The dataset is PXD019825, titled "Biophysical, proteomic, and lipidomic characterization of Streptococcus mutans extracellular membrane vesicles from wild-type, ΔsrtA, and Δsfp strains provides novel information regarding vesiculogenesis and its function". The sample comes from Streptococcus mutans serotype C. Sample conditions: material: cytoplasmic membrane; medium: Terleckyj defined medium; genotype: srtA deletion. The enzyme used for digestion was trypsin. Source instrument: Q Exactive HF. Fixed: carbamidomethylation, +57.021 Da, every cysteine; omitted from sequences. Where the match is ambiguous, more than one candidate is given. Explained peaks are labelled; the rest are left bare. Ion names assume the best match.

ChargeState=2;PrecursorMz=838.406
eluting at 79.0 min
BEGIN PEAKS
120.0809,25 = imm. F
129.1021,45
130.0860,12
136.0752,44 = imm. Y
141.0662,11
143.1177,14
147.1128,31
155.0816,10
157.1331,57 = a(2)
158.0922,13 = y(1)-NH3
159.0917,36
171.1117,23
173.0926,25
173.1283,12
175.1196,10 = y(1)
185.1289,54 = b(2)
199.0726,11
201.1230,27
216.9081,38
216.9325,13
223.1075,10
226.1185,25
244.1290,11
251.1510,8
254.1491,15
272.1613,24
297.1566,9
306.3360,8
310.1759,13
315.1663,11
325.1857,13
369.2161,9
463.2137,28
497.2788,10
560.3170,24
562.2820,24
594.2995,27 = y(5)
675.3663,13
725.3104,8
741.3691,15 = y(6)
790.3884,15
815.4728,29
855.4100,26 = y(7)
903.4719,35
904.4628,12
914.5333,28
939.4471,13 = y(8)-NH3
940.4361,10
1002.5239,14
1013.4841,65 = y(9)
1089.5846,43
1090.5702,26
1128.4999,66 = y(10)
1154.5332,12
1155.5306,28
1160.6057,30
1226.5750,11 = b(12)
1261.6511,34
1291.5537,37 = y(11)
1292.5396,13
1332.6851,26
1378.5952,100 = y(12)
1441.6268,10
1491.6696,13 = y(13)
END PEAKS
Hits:
#1 AIISYDGTNFSGFQR, probability 99%
Calculated mass: 1674.8002 Da; Bond coverage: 10 of 14; Protein: tRNA pseudouridine synthase A (truA, Q8DWH1); Neutral mass: 1674.797 Da; Order not fixed by the main ion series: A1-I2, G7-T8, S11-G12, F13-Q14
Another precursor seems to contribute: VATAATASVLDIVNSDK/2 at m/z 837.95, with 147.1128 (y(1)); 171.1117 (b(2)); 272.1613 (b(3)); 463.2137 (y(4)); 562.2820 (y(5)); 675.3663 (y(6)); 1089.5846 (y(10))